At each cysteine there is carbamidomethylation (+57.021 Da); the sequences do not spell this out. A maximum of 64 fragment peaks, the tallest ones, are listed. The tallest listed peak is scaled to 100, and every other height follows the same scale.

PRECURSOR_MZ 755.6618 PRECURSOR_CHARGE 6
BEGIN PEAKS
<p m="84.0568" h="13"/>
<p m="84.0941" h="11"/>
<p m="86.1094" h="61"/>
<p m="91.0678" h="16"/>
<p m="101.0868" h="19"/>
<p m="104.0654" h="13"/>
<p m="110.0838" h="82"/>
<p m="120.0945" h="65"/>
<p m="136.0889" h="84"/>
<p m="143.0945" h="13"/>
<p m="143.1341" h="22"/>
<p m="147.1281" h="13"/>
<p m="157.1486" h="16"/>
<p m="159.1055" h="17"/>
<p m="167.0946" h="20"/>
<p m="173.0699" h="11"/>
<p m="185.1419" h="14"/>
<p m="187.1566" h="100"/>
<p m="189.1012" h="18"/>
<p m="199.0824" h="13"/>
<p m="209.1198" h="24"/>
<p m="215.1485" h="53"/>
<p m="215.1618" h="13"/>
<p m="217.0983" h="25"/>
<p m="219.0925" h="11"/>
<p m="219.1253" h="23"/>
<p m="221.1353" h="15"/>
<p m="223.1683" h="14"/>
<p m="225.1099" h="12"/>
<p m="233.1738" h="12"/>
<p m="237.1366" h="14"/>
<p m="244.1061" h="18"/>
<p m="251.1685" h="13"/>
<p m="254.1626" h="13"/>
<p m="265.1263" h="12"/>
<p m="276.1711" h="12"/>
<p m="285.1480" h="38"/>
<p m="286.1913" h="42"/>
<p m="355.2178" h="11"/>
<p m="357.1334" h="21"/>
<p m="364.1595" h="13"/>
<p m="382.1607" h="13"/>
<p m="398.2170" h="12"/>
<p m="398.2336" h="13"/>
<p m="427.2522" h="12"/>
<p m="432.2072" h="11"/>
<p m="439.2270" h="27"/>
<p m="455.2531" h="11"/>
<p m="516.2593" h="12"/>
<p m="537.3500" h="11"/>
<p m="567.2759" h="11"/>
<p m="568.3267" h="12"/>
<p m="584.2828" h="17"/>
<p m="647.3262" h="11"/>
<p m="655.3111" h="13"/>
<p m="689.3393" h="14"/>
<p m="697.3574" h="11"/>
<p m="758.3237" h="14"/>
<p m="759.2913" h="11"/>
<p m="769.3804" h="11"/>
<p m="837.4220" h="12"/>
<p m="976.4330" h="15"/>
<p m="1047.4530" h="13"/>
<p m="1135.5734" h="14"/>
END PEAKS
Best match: EMNSSNLYMSMSSWCYTHSLDGAGLFLFDHAAEEYEHAK
Confidence: 60%
Neutral mass: 4527.927 Da
Peak identities:
mz,ion
357.1334,b3-H2O
976.4330,y8
758.3237,b7-H2O
1047.4530,y9
759.2913,b7-NH3
647.3262,y5
355.2178,y3

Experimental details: Sample details: organism: Helicobacter pylori. Protease used: trypsin.